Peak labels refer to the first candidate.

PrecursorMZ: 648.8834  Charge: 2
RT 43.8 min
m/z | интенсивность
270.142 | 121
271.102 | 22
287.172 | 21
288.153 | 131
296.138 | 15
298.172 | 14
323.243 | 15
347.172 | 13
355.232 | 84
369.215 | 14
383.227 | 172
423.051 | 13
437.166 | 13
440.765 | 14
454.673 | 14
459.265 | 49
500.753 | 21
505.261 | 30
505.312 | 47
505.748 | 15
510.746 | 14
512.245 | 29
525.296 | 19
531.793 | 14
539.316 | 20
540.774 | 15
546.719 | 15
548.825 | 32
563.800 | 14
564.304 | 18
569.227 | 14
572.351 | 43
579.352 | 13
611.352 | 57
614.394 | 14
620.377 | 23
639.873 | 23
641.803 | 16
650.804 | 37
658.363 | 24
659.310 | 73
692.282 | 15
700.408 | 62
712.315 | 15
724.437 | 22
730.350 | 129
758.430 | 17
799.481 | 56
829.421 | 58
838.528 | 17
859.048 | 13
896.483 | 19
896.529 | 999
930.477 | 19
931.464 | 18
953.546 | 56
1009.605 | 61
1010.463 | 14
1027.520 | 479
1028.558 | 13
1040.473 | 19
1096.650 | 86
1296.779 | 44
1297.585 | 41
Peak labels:
- y9+, 896.529
- b4-H2O+, 383.227
- b3+, 288.153
- b3-H2O+, 270.142
- y11+, 1096.650
- y7+, 700.408
- y10+, 1009.605
- y8+, 799.481
- y5+, 459.265
- y10++, 505.312
- y6+, 572.351
- y11++, 548.825
- p-H2O++, 639.873
- b6-H2O+, 579.352
Ranked matches: {"SISIPVQLGGGIR": "99%"}
Monoisotopic mass: 1295.7561 Da
Precursor mass error: -3.0 ppm
Cleavages seen: 7 of 12
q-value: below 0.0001
Organism: Caulobacter vibrioides
Specificity: one end was not made by the enzyme
Stretches of unproven order: S1-I2, G9-R13

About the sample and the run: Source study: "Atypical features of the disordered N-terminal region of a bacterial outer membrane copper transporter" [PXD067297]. Taxonomy: Caulobacter vibrioides NA1000. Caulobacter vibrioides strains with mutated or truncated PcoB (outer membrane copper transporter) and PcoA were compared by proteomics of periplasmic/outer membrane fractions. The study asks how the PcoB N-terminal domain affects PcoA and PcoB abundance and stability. Recorded for this sample: strain: NA1000; medium: PYE. The proteins were cleaved with trypsin. Measured on timsTOF Pro.